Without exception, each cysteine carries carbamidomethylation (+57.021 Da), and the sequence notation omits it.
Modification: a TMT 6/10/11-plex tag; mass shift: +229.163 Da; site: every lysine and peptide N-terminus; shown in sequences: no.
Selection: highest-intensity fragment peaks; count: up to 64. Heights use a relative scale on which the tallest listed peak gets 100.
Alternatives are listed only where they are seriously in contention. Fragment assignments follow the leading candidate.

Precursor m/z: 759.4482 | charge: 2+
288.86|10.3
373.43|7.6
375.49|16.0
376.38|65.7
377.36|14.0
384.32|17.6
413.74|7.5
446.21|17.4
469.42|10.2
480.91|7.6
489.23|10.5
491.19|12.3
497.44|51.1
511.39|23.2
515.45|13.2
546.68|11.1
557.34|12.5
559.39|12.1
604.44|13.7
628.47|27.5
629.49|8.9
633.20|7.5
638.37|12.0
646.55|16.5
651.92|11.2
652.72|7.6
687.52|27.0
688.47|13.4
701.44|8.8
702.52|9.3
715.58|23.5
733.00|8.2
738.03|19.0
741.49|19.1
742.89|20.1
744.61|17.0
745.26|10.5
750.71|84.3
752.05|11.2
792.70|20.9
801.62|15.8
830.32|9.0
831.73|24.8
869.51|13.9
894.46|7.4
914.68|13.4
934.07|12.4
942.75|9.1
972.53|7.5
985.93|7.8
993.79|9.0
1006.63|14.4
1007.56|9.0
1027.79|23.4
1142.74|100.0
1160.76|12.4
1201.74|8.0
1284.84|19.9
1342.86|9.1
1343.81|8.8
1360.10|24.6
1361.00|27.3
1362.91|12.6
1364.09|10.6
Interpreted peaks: 376.38 y1, 491.19 y2, 604.44 y3, 831.73 y5, 1201.74 y8, 446.21 b2, 559.39 b3, 687.52 b4, 801.62 b5, 914.68 b6, 1027.79 b7, 1142.74 b8, 942.75 y6-NH3, 750.71 precursor-H2O 2+, 377.36 y1 isotope, 688.47 b4 isotope
Ranked matches:
* SEIQNLLDK [secure, 99%]
Mods: only the fixed ones
Formula: C61[13C]8H118N14[15N]2O21
Theoretical neutral mass: 1516.8867 Da
Explained intensity: 40%
Backbone bonds with an ion: 8 of 8
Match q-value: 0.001
Organism: Mus musculus
Measured neutral mass: 1516.882 Da
Stretches of unproven order: none

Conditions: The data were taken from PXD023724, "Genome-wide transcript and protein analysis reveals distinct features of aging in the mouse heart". Sample species: Mus musculus. Sample details: strain: Diversity Outbred; material: heart; mixed in run: 10 mice of ages 6, 12 and 18 months, both sexes. Peptides were generated by digestion with trypsin. The spectra come from Orbitrap Fusion, and fragmentation was by CID. Low-resolution MS/MS; allow 0.5 m/z on fragment masses.